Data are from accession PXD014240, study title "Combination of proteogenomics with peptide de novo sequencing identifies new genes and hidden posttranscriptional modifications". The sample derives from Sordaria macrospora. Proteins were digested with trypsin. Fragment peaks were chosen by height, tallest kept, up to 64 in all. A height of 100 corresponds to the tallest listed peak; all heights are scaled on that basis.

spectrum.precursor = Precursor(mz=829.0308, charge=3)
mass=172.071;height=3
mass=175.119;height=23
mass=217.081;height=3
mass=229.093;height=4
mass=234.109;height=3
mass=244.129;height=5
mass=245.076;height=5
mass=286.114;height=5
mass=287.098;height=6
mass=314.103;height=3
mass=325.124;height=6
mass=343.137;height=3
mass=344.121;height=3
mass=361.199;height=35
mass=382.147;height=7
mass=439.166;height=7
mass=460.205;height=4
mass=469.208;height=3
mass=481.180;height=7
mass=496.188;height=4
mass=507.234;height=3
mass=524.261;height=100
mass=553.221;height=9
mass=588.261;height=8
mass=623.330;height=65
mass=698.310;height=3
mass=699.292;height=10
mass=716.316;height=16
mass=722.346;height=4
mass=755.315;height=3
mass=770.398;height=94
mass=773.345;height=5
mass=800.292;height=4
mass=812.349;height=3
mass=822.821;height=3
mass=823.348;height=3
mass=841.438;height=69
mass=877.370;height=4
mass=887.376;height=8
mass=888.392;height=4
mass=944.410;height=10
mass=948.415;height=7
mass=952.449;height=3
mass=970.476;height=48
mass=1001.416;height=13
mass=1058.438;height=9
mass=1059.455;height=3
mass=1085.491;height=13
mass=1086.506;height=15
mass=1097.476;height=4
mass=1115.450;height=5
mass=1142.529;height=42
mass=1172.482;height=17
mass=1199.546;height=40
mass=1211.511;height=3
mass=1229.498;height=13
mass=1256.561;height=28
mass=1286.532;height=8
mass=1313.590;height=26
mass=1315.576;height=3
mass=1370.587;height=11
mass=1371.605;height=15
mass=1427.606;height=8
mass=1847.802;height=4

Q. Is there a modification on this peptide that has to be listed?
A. No, there is none to report.

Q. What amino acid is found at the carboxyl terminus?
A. R, arginine.

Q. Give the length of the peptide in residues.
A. Residue count: 26.

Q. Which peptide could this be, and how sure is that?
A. KDSEQQGGGGGGGGGGGGDEAFVYWR (prob. 0.99)

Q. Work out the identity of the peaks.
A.
m/z 172.071: int GGG
m/z 175.119: y1
m/z 217.081: int SE
m/z 229.093: int GGGG
m/z 244.129: b2
m/z 245.076: int DE
m/z 287.098: int GGGD
m/z 361.199: y2
m/z 460.205: b4
m/z 507.234: y3-NH3
m/z 524.261: y3
m/z 588.261: b5
m/z 623.330: y4
m/z 698.310: b6-H2O
m/z 699.292: b6-NH3
m/z 716.316: b6
m/z 770.398: y5
m/z 773.345: b7
m/z 812.349: b8-H2O
m/z 822.821: b20^2
m/z 823.348: precursor-NH3^3
m/z 841.438: y6
m/z 887.376: b9
m/z 944.410: b10
m/z 952.449: y7-H2O
m/z 970.476: y7
m/z 1001.416: b11
m/z 1058.438: b12
m/z 1085.491: y8
m/z 1097.476: b13-H2O
m/z 1115.450: b13
m/z 1142.529: y9
m/z 1172.482: b14
m/z 1199.546: y10
m/z 1211.511: b15-H2O
m/z 1229.498: b15
m/z 1256.561: y11
m/z 1286.532: b16
m/z 1313.590: y12
m/z 1370.587: y13
m/z 1427.606: y14

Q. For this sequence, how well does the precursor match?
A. m/z (calc) = 829.0303; error = +0.6 ppm.

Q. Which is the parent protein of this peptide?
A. ESCRT-II complex subunit VPS25 (SMACR_06323, A0A8S9A217), residues 134 to 159.

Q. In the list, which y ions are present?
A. y1, y2, y3, y4, y5, y6, y7, y8, y9, y10, y11, y12, y13 and y14.

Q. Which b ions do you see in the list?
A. b2, b4, b5, b6, b7, b9, b10, b11, b12, b13, b14, b15, b16 and b20.